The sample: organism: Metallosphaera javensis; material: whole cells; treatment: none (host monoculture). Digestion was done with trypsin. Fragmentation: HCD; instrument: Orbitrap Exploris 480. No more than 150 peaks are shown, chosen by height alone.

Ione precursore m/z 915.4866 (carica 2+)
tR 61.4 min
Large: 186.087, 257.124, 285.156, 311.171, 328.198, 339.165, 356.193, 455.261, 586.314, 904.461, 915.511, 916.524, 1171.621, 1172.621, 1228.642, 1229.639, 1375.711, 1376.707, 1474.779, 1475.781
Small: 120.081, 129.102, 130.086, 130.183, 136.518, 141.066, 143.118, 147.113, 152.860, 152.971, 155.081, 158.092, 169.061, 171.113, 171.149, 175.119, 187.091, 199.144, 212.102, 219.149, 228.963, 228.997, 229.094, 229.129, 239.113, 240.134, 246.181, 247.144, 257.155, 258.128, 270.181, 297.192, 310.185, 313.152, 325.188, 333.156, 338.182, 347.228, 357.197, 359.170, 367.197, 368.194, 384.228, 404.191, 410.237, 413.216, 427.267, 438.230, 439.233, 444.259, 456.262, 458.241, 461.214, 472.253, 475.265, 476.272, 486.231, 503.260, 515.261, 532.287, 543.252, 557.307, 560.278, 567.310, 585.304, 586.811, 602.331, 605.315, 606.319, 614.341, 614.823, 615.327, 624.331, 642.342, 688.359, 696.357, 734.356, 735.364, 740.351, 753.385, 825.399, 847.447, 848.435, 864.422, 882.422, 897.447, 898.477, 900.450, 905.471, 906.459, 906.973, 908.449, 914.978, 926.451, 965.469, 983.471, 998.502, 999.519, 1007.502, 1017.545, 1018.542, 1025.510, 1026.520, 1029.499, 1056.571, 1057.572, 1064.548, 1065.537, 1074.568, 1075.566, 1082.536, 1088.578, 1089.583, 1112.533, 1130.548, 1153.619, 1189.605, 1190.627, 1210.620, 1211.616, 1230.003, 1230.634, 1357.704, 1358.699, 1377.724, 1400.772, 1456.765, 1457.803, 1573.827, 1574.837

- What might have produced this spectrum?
  1) ANAVVFGPGLGLEEETVK (confidence 99%)

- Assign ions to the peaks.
  120.08 immonium F; 129.10 y1-18; 130.09 y1-17; 143.12 AV-28 internal; 147.11 y1; 155.08 GP internal; 158.09 a2; 169.06 b2-17; 171.11 AV internal; 171.15 VV-28 internal; 186.09 b2; 187.09 b2 isotope; 199.14 VV internal; 212.10 GPG internal; 219.15 VF-28 internal; 229.13 a3; 239.11 b3-18; 246.18 y2; 247.14 VF internal; 257.12 b3; 258.13 b3 isotope; 270.18 AVV internal; 285.16 NAV internal; 325.19 GPGL internal; 328.20 a4; 338.18 b4-18; 339.17 b4-17; 347.23 y3; 356.19 b4; 357.20 b4 isotope; 359.17 FGPG internal; 427.27 a5; 438.23 b5-17; 439.23 b5-17 isotope; 455.26 b5; 456.26 b5 isotope; 476.27 y4; 567.31 PGLGLE internal; 585.30 b6-17; 586.31 y11^2+; 586.81 y11^2+ isotope; 602.33 b6; 605.32 y5; 606.32 y5 isotope; 614.82 y12^2+; 615.33 y12^2+ isotope; 688.36 y13^2+; 734.36 y6; 735.36 y6 isotope; 847.45 y7; 904.46 y8; 905.47 y8 isotope; 906.97 parent-17^2+; 1017.55 y9; 1018.54 y9 isotope; 1074.57 y10; 1075.57 y10 isotope; 1153.62 y11-18; 1171.62 y11; 1172.62 y11 isotope; 1211.62 y12-17; 1228.64 y12; 1229.64 y12 isotope; 1230.63 y12 2nd isotope; 1357.70 y13-18; 1358.70 y13-18 isotope; 1375.71 y13; 1376.71 y13 isotope; 1456.77 y14-18; 1474.78 y14; 1475.78 y14 isotope

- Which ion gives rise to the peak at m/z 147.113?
  The m/z 147.113 peak is y1, meaning the last residue (K), charge 1+.